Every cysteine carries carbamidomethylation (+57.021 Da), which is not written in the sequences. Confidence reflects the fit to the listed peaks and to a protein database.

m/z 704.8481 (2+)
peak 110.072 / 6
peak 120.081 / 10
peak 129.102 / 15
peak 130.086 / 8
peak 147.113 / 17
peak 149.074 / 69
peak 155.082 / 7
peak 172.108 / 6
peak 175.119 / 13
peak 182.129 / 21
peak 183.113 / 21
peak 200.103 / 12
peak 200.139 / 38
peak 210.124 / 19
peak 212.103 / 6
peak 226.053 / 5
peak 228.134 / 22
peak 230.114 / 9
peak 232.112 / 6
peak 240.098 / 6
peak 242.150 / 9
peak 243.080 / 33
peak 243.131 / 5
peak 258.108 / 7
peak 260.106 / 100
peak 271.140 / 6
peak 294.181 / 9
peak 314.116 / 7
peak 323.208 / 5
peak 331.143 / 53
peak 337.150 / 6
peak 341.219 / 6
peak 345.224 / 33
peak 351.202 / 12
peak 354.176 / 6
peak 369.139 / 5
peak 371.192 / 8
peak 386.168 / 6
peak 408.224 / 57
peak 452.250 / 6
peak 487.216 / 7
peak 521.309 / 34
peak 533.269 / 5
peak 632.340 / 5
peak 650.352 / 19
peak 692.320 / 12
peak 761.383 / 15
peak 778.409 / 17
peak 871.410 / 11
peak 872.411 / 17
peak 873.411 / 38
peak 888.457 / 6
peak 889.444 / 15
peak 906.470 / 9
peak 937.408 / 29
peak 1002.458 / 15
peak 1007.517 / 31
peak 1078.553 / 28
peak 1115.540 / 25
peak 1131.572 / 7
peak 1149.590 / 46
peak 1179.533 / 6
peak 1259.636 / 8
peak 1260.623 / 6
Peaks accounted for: 147.113 (y1 +K), 294.181 (y2 +F), 351.202 (y3 +G), 408.224 (y4 +G), 521.309 (y5 +I), 650.352 (y6 +E), 778.409 (y7 +Q), 906.470 (y8 +Q), 1007.517 (y9 +T), 1078.553 (y10 +A), 1149.590 (y11 +A), 260.106 (b2 +MQ), 331.143 (b3 +A), 129.102 (y1-H2O), 130.086 (y1-NH3), 632.340 (y6-H2O), 761.383 (y7-NH3), 888.457 (y8-H2O), 889.444 (y8-NH3), 1131.572 (y11-H2O), 1259.636 (y12-H2O), 1260.623 (y12-NH3), 243.080 (b2-NH3), 314.116 (b3-NH3), 232.112 (a2), 172.108 (internal-QA-CO), 200.103 (internal-QA), 212.103 (internal-TQ-H2O), 228.134 (internal-IGG), 230.114 (internal-TQ), 240.098 (internal-QE-H2O), 258.108 (internal-QE), 271.140 (internal-QAA), 371.192 (internal-QEI), 386.168 (internal-QQE), 487.216 (internal-TQQE), 120.081 (immonium F)
Peptide: MQAATQQEIGGFK - 0.99
Molecular formula: C60H97N17O20S; Theoretical neutral mass: 1407.6816 Da; Matched intensity: 60%; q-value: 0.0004

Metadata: Species in the dataset: Spodoptera frugiperda and Trichoplusia ni. Experimental condition: strain: Sf21; material: cells; extract: tryptic peptides, high pH reversed-phase prefractionated; method: MaxQuant Andromeda peak list, HCD FTMS. Proteins were proteolysed with trypsin. Note that fragments of known charge are reported as if singly charged.